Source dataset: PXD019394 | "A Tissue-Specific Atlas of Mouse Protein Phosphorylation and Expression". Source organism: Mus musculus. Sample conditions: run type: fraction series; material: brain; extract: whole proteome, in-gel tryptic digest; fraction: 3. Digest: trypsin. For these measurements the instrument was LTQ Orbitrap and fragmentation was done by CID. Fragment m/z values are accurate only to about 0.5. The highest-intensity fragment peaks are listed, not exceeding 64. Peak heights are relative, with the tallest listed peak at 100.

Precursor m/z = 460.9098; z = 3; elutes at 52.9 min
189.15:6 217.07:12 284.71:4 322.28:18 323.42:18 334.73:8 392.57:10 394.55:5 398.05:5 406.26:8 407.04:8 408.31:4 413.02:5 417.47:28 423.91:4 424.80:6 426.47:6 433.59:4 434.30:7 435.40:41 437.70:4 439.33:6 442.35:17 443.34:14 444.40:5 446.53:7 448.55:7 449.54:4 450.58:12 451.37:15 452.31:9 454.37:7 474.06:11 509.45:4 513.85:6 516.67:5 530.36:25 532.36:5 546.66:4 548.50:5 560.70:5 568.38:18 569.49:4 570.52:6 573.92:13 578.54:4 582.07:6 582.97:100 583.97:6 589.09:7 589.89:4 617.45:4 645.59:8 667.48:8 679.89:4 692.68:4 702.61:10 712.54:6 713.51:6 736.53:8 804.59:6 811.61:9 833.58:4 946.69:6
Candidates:
1. SEFKDEPLLFR: 99%
PTMs: none
Molecular formula: C64H97N15O19
Calculated monoisotopic mass: 1379.7085 Da
Bond coverage: 6 of 10
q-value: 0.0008
Organism: Mus musculus
Measured neutral mass: 1379.708 Da
Fragment assignments: 322.28: y2 | 435.40: y3 | 548.50: y4 | 645.59: y5 | 323.42: y5(2+) | 509.45: y8(2+) | 582.97: y9(2+) | 217.07: b2 | 736.53: b6 | 833.58: b7 | 417.47: b7(2+) | 946.69: b8 | 474.06: b8(2+) | 573.92: y9-H2O(2+) | 189.15: a2 | 530.36: b9(2+) or y4-H2O